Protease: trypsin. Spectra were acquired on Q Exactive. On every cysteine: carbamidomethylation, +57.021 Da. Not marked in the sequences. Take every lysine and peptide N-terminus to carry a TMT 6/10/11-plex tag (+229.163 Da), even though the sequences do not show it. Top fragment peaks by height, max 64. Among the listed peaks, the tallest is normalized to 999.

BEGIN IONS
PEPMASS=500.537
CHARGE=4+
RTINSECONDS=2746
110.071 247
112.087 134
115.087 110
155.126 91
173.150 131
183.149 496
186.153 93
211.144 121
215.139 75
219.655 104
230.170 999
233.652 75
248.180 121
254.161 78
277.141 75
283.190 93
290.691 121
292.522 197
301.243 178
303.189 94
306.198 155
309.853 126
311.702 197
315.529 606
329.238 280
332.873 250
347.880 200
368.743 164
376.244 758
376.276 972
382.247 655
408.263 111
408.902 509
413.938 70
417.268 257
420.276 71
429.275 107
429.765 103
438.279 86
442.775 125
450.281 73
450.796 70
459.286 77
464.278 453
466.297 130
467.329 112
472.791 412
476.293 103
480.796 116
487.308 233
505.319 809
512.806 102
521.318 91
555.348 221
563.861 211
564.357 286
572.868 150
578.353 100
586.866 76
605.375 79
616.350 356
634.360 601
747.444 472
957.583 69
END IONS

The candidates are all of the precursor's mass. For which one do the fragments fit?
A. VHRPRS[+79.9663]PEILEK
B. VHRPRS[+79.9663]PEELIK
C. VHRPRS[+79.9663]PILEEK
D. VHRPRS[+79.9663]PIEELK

C, VHRPRS[+79.9663]PILEEK.

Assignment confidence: very high
Labelled peaks: 110.071 = imm(H), 112.087 = imm(R-NH3), 230.170 = cleaved tag, 233.652 = b2^2+, 292.522 = b5^3+, 301.243 = a1, 303.189 = b3-NH3^2+, 311.702 = b3^2+, 329.238 = b1, 376.276 = y1, 429.275 = b5-H2O^2+, 429.765 = b5-NH3^2+, 438.279 = b5^2+, 466.297 = b2, 472.791 = b6-H3PO4^2+, 487.308 = y2-H2O, 505.319 = y2, 521.318 = b7-H3PO4^2+, 605.375 = b3-NH3, 616.350 = y3-H2O, 634.360 = y3, 747.444 = y4, 957.583 = y6